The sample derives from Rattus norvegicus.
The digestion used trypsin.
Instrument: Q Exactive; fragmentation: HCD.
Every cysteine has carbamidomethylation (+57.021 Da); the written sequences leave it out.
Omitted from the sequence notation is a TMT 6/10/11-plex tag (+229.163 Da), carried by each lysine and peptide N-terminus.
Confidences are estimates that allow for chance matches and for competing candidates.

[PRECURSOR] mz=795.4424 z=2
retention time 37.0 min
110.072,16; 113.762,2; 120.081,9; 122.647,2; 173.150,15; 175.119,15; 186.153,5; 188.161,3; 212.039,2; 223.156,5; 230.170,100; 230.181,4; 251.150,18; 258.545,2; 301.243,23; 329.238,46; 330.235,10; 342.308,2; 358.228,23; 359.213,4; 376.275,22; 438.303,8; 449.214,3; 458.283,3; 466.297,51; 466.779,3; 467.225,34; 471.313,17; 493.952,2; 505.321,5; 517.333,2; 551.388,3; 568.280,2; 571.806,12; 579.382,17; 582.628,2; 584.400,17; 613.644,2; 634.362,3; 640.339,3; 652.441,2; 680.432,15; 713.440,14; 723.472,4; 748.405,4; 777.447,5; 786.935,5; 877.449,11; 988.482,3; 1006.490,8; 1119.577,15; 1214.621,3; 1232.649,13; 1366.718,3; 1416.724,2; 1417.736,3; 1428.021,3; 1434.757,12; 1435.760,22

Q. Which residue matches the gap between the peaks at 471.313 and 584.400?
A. Between the peaks lies a gap of 113.087, matching leucine or isoleucine (L/I), for which the residue mass is 113.084.

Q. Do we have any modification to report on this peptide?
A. Nope.

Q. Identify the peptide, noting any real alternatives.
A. QLLEENEEK
Probability: 0.99

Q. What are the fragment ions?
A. 230.170 = cleaved tag, 330.235 = a1, 358.228 = b1, 376.275 = y1, 471.313 = b2, 505.321 = y2, 584.400 = b3, 634.362 = y3, 713.440 = b4, 748.405 = y4, 786.935 = prec-NH3^2, 877.449 = y5, 988.482 = y6-H2O, 1006.490 = y6, 1119.577 = y7, 1214.621 = b8, 1232.649 = y8

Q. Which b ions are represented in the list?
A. b1, b2, b3, b4 and b8.

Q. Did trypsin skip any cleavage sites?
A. There are none.

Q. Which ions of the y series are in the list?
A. y1, y2, y3, y4, y5, y6, y7 and y8.